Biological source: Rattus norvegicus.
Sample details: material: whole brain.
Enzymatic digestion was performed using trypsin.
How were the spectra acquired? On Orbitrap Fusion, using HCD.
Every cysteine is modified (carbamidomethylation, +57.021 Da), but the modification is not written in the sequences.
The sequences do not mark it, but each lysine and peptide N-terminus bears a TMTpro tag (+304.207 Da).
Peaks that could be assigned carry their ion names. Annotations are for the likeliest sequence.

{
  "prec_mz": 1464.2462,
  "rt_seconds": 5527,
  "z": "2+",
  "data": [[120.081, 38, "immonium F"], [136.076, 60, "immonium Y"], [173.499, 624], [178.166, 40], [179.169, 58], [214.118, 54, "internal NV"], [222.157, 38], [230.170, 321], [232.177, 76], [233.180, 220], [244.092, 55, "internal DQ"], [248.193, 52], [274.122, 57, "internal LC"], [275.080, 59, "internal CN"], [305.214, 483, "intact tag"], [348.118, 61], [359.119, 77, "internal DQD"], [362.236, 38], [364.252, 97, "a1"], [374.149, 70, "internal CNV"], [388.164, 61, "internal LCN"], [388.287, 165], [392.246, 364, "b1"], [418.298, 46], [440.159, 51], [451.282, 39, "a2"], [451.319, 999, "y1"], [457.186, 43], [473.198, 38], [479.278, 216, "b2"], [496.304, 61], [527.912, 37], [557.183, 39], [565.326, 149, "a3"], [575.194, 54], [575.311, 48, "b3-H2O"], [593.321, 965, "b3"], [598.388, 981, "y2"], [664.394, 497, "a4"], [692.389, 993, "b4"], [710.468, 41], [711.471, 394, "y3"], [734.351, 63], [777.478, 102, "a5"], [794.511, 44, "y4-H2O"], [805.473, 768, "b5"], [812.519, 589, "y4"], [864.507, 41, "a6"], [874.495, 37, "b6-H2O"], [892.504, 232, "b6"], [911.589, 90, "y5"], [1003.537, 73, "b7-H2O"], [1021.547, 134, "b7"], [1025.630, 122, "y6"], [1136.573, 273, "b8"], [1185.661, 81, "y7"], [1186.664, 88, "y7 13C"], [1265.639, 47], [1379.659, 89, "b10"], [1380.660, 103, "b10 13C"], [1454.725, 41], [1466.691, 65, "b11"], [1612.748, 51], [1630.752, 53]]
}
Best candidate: SSNVLSEDQDSYLCNVTLFK
Estimated confidence: very high
Theoretical neutral mass: 2926.4879 Da
Precursor mass error: -3.4 ppm
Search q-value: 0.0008
Precursor neutral mass: 2926.478 Da
Order not shown by the fragments: Q9-D10, Y12-L13